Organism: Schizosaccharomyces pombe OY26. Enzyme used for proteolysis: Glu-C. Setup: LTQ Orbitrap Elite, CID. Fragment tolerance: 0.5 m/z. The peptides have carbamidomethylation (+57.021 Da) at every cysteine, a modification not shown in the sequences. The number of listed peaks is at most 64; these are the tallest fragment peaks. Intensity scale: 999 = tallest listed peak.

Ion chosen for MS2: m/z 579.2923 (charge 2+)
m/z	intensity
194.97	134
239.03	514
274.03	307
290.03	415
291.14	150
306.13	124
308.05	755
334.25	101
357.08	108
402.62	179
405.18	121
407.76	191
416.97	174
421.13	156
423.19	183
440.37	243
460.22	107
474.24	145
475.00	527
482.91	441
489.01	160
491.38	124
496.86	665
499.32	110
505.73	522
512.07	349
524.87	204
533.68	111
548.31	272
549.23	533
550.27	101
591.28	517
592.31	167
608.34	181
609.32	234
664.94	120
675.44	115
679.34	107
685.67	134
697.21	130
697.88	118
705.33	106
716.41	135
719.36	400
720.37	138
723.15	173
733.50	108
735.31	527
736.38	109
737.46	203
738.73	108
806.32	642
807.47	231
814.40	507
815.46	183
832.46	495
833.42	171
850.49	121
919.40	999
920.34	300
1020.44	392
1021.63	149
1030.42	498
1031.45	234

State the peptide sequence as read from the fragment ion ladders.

The 2+ precursor at m/z 579.2923 corresponds to a neutral mass of 1156.570 Da.

y ladder as read from the C-terminus, with water plus a proton (19.018) as the base:
y2 308.05: +289.03 = perhaps C(+57.02) + E (order unknown)
y3 421.13: +113.08 = L/I
y4 549.23: +128.10 = K/Q
y5 735.31: +186.08 = W
y6 806.32: +71.01 = A
y7 919.40: +113.08 = L/I
y8 1020.44: +101.04 = T
MH+ minus the last y ion: 137.14 = H

The b-ion series, read from the N-terminus, with a start of 1.007 (one proton):
b2 239.03: +238.02 = perhaps H + T (order unknown)
b4 423.19: +184.16 = perhaps A + L/I, or P + S (order unknown)
b5 609.32: +186.13 = W
b6 737.46: +128.14 = K/Q
b7 850.49: +113.03 = L/I
MH+ minus water minus the last b ion: 289.08 = perhaps C(+57.02) + E (order unknown)

These steps get as far as HTLAW(K/Q)L[gap 289.03], leaving the gaps open. Mass does not tell L from I, so L stands for either.

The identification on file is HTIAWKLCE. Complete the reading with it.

289.03 Da is C(cam)E, whose residues add up to 289.073.
Calculated mass 1156.570 Da; observed 1156.570 Da.

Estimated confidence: 99%
Ion assignments: y(2)+ at 308.05 | y(3)+ at 421.13 | y(4)+ at 549.23 | y(5)+ at 735.31 | y(6)+ at 806.32 | y(7)+ at 919.40 | y(7)++ at 460.22 | y(8)+ at 1020.44 | b(2)+ at 239.03 | b(4)+ at 423.19 | b(5)+ at 609.32 | b(6)+ at 737.46 | b(7)+ at 850.49 | b(8)++ at 505.73 | b(4)-H2O+ at 405.18 | b(5)-H2O+ at 591.28 | b(6)-H2O+ at 719.36 | b(7)-H2O+ at 832.46 | y(4)+ 13C at 550.27 | b(5)-H2O+ 13C at 592.31 | y(5)+ 13C at 736.38 | y(6)+ 13C at 807.47 | y(7)+ 13C at 920.34 | y(8)+ 13C at 1021.63